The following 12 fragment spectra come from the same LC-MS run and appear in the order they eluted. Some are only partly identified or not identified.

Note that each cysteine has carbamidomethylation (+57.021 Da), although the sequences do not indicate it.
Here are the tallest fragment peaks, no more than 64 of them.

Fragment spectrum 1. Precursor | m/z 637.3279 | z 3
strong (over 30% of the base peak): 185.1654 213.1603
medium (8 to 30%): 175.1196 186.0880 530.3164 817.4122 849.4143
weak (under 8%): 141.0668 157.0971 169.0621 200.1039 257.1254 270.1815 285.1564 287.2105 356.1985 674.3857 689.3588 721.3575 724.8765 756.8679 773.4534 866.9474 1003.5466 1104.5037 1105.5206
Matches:
1. IVGQAAM(+15.99)EHAAGLDAQRR: 0.90
Peak annotations: [(157.0971, "internal VG"), (175.1196, "y1"), (185.1654, "a2"), (186.0880, "internal GQ"), (200.1039, "internal QA"), (213.1603, "b2"), (257.1254, "internal GQA"), (270.1815, "b3"), (285.1564, "internal VGQ"), (530.3164, "y4"), (689.3588, "y13-64^2"), (721.3575, "y13^2"), (724.8765, "y14-64^2"), (756.8679, "y14^2"), (817.4122, "y16-64^2"), (849.4143, "y16^2")]

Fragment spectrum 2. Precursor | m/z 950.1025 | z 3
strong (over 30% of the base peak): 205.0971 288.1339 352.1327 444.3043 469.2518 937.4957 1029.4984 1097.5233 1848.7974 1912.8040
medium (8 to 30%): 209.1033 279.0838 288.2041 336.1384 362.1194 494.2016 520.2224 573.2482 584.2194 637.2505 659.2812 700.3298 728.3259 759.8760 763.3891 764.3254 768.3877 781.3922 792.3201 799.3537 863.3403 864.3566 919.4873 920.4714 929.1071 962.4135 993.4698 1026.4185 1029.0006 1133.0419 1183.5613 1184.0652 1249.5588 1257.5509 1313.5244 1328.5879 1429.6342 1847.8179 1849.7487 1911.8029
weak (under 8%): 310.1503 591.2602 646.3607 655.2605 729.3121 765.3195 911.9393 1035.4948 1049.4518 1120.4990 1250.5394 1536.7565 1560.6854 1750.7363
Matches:
1. GFMM(+15.99)TAHAYTADQNLQDGPHSDLRR: 0.55
2. GFM(+15.99)MTAHAYTADQNLQDGPHSDLRR: 0.45
The peaks do not settle the modification site.
Peak annotations for the leading candidate: [(205.0971, "b2"), (209.1033, "internal AH"), (279.0838, "internal MM(+15.99)"), (310.1503, "internal TAH"), (336.1384, "b3"), (444.3043, "y3"), (469.2518, "y8^2"), (520.2224, "b5-64"), (584.2194, "b5"), (591.2602, "b6-64"), (637.2505, "b6-18"), (646.3607, "y5"), (655.2605, "b6"), (759.8760, "y13-17^2"), (764.3254, "a7"), (768.3877, "y13^2"), (792.3201, "b7"), (799.3537, "b8-64"), (911.9393, "y16^2"), (919.4873, "y8-18"), (920.4714, "y8-17"), (937.4957, "y8"), (962.4135, "b9-64"), (993.4698, "y17^2"), (1026.4185, "b9"), (1029.0006, "y18^2"), (1029.4984, "y18^2 13C"), (1035.4948, "y9-17"), (1097.5233, "y19^2"), (1133.0419, "y20^2"), (1183.5613, "y21^2"), (1184.0652, "y21^2 13C"), (1250.5394, "b23-18^2"), (1313.5244, "b12"), (1328.5879, "b24-18^2"), (1911.8029, "b17"), (1912.8040, "b17 13C")]

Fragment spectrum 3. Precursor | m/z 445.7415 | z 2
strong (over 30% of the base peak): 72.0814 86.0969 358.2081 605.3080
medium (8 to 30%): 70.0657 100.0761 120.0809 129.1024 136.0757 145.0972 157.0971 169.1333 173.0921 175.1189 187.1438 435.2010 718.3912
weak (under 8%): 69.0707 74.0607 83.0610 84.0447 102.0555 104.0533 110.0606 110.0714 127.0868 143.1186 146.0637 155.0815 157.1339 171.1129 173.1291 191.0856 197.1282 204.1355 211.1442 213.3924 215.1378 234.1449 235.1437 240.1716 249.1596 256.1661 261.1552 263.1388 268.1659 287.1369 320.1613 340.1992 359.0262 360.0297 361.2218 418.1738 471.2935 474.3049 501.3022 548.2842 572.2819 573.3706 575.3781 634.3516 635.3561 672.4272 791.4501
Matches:
1. ATIGLMER: 0.99
Peak annotations: [(74.0607, "imm(T)"), (84.0447, "imm(E-18)"), (86.0969, "imm(L/I)"), (102.0555, "imm(E)"), (104.0533, "imm(M)"), (145.0972, "a2"), (155.0815, "b2-18"), (173.0921, "b2"), (175.1189, "y1"), (268.1659, "b3-18"), (287.1369, "y2-17"), (418.1738, "y3-17"), (435.2010, "y3"), (548.2842, "y4"), (605.3080, "y5"), (718.3912, "y6")]
Likely also present: VGVYIPGGK/2 at m/z 445.26, with b2 157.0971, y2 204.1355, b3 256.1661, y3 261.1552, y4 358.2081, y5 471.2935, y6 634.3516

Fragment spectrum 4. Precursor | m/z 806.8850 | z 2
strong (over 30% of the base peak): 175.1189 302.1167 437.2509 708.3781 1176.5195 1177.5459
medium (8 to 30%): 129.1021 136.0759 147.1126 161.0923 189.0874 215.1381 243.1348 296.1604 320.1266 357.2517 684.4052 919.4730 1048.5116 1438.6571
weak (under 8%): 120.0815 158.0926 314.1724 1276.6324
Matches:
1. TSMVEELDRDYVR: 0.90
Peak annotations: [(136.0759, "imm(Y)"), (158.0926, "y1-17"), (161.0923, "a2"), (175.1189, "y1"), (189.0874, "b2"), (215.1381, "internal EL-28"), (243.1348, "internal EL"), (302.1167, "b3-18"), (320.1266, "b3"), (437.2509, "y3"), (708.3781, "y5"), (1048.5116, "y8-17"), (1176.5195, "b10"), (1177.5459, "y9-17"), (1438.6571, "b12")]

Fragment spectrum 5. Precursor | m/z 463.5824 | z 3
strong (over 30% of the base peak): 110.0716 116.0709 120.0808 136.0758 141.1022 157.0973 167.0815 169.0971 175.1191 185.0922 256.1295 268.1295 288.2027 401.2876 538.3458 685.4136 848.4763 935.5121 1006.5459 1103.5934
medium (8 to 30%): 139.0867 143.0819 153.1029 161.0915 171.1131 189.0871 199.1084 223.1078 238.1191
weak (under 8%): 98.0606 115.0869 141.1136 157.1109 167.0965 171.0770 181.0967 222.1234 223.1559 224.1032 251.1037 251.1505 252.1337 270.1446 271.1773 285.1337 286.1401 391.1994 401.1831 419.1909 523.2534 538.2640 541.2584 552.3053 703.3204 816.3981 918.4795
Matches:
1. PSTPASYFHLLR: 0.90
Peak annotations: [(110.0716, "imm(H)"), (120.0808, "imm(F)"), (136.0758, "imm(Y)"), (141.1022, "internal PA-28"), (157.0973, "a2"), (161.0915, "internal ST-28"), (167.0815, "b2-18"), (169.0971, "internal PA"), (171.0770, "internal ST-18"), (171.1131, "internal TP-28"), (175.1191, "y1"), (181.0967, "internal TP-18"), (185.0922, "b2"), (189.0871, "internal ST"), (199.1084, "internal TP"), (223.1078, "internal SY-28"), (223.1559, "internal HL-28"), (238.1191, "internal PAS-18"), (251.1037, "internal SY"), (251.1505, "internal HL"), (252.1337, "internal TPA-18"), (256.1295, "internal PAS"), (268.1295, "b3-18"), (270.1446, "internal TPA"), (271.1773, "y2-17"), (285.1337, "internal FH"), (286.1401, "b3"), (288.2027, "y2"), (401.2876, "y3"), (419.1909, "internal PASY"), (523.2534, "b6-18"), (538.3458, "y4"), (541.2584, "b6"), (552.3053, "y9^2"), (685.4136, "y5"), (703.3204, "internal PASYFH"), (848.4763, "y6"), (918.4795, "y7-17"), (935.5121, "y7"), (1006.5459, "y8"), (1103.5934, "y9")]

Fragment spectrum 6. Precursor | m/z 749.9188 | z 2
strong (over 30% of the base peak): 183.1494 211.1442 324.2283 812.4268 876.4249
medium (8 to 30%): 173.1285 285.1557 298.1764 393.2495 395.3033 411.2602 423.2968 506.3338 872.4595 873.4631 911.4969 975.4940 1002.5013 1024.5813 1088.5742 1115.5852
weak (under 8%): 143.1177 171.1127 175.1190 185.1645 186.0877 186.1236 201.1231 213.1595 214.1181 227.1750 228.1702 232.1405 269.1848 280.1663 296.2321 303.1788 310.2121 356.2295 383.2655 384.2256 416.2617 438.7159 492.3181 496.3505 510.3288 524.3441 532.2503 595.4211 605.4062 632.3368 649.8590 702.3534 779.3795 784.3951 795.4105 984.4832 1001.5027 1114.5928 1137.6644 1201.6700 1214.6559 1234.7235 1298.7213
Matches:
1. SLPLLVPM(+15.99)SEIAGR: 0.99
Peak annotations: [(173.1285, "a2"), (175.1190, "y1"), (201.1231, "b2"), (232.1405, "y2"), (280.1663, "b3-18"), (298.1764, "b3"), (303.1788, "y3"), (310.2121, "internal LVP"), (324.2283, "internal LPL"), (383.2655, "a4"), (393.2495, "b4-18"), (411.2602, "b4"), (416.2617, "y4"), (423.2968, "internal PLLV"), (438.7159, "y8^2"), (496.3505, "a5"), (506.3338, "b5-18"), (524.3441, "b5"), (605.4062, "b6-18"), (632.3368, "y6"), (649.8590, "y12^2"), (779.3795, "y7"), (812.4268, "y8-64"), (876.4249, "y8"), (911.4969, "y9-64"), (975.4940, "y9"), (1024.5813, "y10-64"), (1088.5742, "y10"), (1137.6644, "y11-64"), (1201.6700, "y11"), (1234.7235, "y12-64"), (1298.7213, "y12")]
Likely also present: VANVLEGLGIGQGDR/2 at m/z 749.41, with b2 171.1127, b3 285.1557, b4 384.2256, y5 532.2503, y7 702.3534, y9 872.4595, y10 1001.5027, y11 1114.5928

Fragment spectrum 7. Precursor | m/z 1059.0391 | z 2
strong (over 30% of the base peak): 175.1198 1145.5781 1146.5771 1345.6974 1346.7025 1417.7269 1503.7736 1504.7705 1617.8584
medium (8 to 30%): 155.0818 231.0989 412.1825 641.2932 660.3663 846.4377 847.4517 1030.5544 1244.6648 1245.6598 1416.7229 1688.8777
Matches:
1. ATEQALSATVDALADSEVVAR: 0.90
Peak annotations: [(155.0818, "b2-18"), (175.1198, "y1"), (231.0989, "internal TE"), (412.1825, "b4-18"), (660.3663, "y6"), (846.4377, "y8"), (1030.5544, "y10"), (1145.5781, "y11"), (1146.5771, "y11 13C"), (1244.6648, "y12"), (1345.6974, "y13"), (1346.7025, "y13 13C"), (1416.7229, "y14"), (1503.7736, "y15")]

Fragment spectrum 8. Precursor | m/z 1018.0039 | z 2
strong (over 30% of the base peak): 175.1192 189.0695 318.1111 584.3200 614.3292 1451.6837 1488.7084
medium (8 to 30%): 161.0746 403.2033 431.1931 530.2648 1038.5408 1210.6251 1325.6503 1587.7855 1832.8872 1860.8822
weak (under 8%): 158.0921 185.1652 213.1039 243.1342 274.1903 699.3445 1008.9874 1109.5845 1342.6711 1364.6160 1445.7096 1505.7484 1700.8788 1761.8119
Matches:
1. GMEIVYDTASLRDYFVR: 0.99
Peak annotations: [(158.0921, "y1-17"), (161.0746, "a2"), (175.1192, "y1"), (189.0695, "b2"), (243.1342, "internal EI"), (274.1903, "y2"), (318.1111, "b3"), (403.2033, "a4"), (431.1931, "b4"), (530.2648, "b5"), (584.3200, "y4"), (614.3292, "y10^2"), (699.3445, "y5"), (1008.9874, "precursor-18^2"), (1038.5408, "y8-17"), (1109.5845, "y9-17"), (1210.6251, "y10-17"), (1325.6503, "y11-17"), (1342.6711, "y11"), (1451.6837, "b13"), (1488.7084, "y12-17"), (1505.7484, "y12"), (1587.7855, "y13-17"), (1700.8788, "y14-17"), (1761.8119, "b15"), (1832.8872, "a16"), (1860.8822, "b16")]

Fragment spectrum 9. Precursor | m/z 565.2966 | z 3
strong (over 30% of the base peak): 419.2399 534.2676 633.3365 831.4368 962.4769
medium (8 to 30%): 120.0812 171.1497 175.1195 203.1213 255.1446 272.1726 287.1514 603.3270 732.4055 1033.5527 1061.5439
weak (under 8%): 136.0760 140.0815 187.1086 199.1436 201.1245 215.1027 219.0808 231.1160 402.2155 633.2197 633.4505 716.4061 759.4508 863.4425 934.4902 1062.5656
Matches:
1. FRIGELDMVVDFPR: 0.99
Peak annotations: [(120.0812, "imm(F)"), (171.1497, "internal VV-28"), (175.1195, "y1"), (187.1086, "internal VD-28"), (199.1436, "internal VV"), (203.1213, "internal MV-28"), (215.1027, "internal VD"), (231.1160, "internal MV"), (255.1446, "y2-17"), (272.1726, "y2"), (287.1514, "b2-17"), (402.2155, "y3-17"), (419.2399, "y3"), (534.2676, "y4"), (603.3270, "b5"), (633.3365, "y5"), (716.4061, "b6"), (732.4055, "y6"), (831.4368, "b7"), (863.4425, "y7"), (962.4769, "b8"), (1033.5527, "a9"), (1061.5439, "b9")]

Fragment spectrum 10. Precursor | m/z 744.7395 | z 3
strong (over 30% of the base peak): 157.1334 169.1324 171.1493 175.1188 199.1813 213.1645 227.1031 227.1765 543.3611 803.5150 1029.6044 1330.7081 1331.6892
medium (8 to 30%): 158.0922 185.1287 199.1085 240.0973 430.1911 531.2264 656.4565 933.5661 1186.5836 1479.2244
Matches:
1. QGASGFLLKDADPEFLLAAIR: 0.90
Peak annotations: [(157.1334, "internal LA-28"), (158.0922, "a2"), (175.1188, "y1"), (185.1287, "internal LA"), (199.1085, "internal PE-28"), (199.1813, "internal LL-28"), (227.1031, "internal PE"), (227.1765, "internal LL"), (240.0973, "b3-17"), (430.1911, "internal KDAD"), (531.2264, "b6-17"), (543.3611, "y5"), (656.4565, "y6"), (803.5150, "y7"), (1029.6044, "y9"), (1186.5836, "b12-17"), (1330.7081, "y12")]

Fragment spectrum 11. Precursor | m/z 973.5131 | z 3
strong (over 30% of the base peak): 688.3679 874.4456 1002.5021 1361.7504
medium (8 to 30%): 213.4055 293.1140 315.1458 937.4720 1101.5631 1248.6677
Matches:
1. TIATTGHGPLDALLWQAAVGAWPLSSER: 0.60
2. anything else: 0.40
Peak annotations: [(315.1458, "internal WQ"), (688.3679, "y6"), (874.4456, "y7"), (1002.5021, "y9"), (1101.5631, "y10"), (1248.6677, "b13"), (1361.7504, "b14")]

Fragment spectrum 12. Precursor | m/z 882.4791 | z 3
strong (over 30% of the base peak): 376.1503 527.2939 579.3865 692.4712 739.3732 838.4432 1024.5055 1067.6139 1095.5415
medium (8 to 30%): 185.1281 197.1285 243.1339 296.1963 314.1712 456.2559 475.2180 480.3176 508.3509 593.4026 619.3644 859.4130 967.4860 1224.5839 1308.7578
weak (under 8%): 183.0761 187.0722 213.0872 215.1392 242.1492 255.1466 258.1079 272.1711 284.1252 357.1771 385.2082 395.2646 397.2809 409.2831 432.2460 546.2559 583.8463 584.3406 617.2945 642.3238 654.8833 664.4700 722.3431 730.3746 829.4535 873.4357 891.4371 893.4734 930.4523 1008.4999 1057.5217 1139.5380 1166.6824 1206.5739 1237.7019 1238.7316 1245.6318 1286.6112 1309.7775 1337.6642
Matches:
1. VPVVLAIPYDVAALEAGEVPDAPSPR: 0.99
Peak annotations: [(185.1281, "internal LA"), (187.0722, "internal GE"), (197.1285, "b2"), (213.0872, "internal PD"), (215.1392, "internal LE-28"), (242.1492, "internal VAA"), (243.1339, "internal LE"), (255.1466, "y2-17"), (258.1079, "internal EAG"), (272.1711, "y2"), (284.1252, "internal PDA"), (296.1963, "b3"), (314.1712, "internal ALE"), (357.1771, "internal DVAA"), (376.1503, "internal PYD"), (385.2082, "internal AALE"), (395.2646, "b4"), (397.2809, "internal VLAI"), (409.2831, "internal PVVL"), (456.2559, "y4"), (475.2180, "internal PYDV"), (480.3176, "internal PVVLA"), (508.3509, "b5"), (527.2939, "y5"), (546.2559, "internal PYDVA"), (579.3865, "b6"), (593.4026, "internal PVVLAI"), (617.2945, "internal PYDVAA"), (642.3238, "y6"), (692.4712, "b7"), (722.3431, "y7-17"), (739.3732, "y7"), (838.4432, "y8"), (967.4860, "y9"), (1024.5055, "y10"), (1067.6139, "b10"), (1095.5415, "y11"), (1166.6824, "b11"), (1206.5739, "y12-18"), (1224.5839, "y12"), (1308.7578, "b13"), (1337.6642, "y13")]

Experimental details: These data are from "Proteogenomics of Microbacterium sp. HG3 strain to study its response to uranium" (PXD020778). Sample: Microbacterium sp. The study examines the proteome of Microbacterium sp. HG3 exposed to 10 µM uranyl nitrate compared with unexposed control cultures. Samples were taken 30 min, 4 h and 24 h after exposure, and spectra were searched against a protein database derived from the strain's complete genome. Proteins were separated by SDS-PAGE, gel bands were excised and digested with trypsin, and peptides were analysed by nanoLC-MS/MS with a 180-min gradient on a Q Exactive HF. The sample: strain: HG3. Digestion was done with trypsin. Spectra were acquired on Q Exactive HF.